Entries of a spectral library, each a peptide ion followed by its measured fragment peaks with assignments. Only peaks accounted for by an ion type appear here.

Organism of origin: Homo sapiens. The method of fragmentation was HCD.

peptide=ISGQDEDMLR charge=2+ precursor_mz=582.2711
(145.060 4%) "int. SG"
(173.128 31%) "a2"
(175.119 14%) "y1"
(183.112 3%) "b2-H2O"
(186.087 6%) "int. GQ"
(201.123 24%) "b2"
(240.134 4%) "b3-H2O"
(245.075 1%) "int. DE"
(273.118 6%) "int. SGQ"
(288.202 7%) "y2"
(301.113 3%) "int. GQD"
(386.203 2%) "b4"
(388.144 4%) "int. SGQD"
(419.243 22%) "y3"
(444.698 6%) "y7-H2O^2+"
(453.702 4%) "y7^2+"
(473.701 7%) "y8-NH3^2+"
(482.212 2%) "y8^2+"
(517.217 5%) "y9-NH3^2+"
(525.729 5%) "y9^2+"
(534.270 19%) "y4"
(573.270 1%) "precursor-H2O^2+"
(645.307 2%) "y5-H2O"
(663.312 27%) "y5"
(778.338 62%) "y6"
(889.370 7%) "y7-NH3"
(906.398 10%) "y7"
(946.393 5%) "y8-NH3"
(963.418 91%) "y8"
(1032.431 9%) "y9-H2O"
(1033.438 10%) "y9-H2O 13C"
(1050.450 100%) "y9"
Probability correct: 99%